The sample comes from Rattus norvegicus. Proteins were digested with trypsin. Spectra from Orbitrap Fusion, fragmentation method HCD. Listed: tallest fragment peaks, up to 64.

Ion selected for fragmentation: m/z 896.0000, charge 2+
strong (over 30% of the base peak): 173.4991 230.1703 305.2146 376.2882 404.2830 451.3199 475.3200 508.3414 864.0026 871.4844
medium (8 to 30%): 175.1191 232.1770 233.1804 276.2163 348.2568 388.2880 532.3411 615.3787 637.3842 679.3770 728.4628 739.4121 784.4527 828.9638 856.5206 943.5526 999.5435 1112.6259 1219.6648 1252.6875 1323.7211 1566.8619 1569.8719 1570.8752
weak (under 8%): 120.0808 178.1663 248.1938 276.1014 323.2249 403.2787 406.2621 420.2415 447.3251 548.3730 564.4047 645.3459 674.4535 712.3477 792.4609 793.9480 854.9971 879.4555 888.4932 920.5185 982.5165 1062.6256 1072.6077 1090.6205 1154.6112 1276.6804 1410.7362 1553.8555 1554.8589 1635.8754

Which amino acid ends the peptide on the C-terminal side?
K, that is, lysine.

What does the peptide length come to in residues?
11 amino acid residues.

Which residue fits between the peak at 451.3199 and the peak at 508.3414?
Taking the difference yields 57.0215, in agreement with glycine (G), residue mass 57.0215.

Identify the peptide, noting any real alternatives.
[TMTpro]-VAGM[Oxidation]LQSFEGK[TMTpro] (99%)

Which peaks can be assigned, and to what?
imm F 120.0808 | internal-AGM[Oxidation] 276.1014 | tag ion 305.2146 | a1 376.2882 | b1 404.2830 | a2 447.3251 | y1 451.3199 | b2 475.3200 | y2 508.3414 | b3 532.3411 | b4-CH4SO 615.3787 | y3 637.3842 | b4 679.3770 | b5-CH4SO 728.4628 | y4 784.4527 | b5 792.4609 | b6-CH4SO 856.5206 | prec-CH4SO^2 864.0026 | y5 871.4844 | b6 920.5185 | b7-CH4SO 943.5526 | y6-NH3 982.5165 | y6 999.5435 | b8-CH4SO 1090.6205 | y7 1112.6259 | b8 1154.6112 | b9-CH4SO 1219.6648 | y9-CH4SO 1252.6875 | b10-CH4SO 1276.6804 | y10-CH4SO 1323.7211

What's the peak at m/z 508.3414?
The m/z 508.3414 peak is y2, meaning the last 2 residues (GK), charge 1+.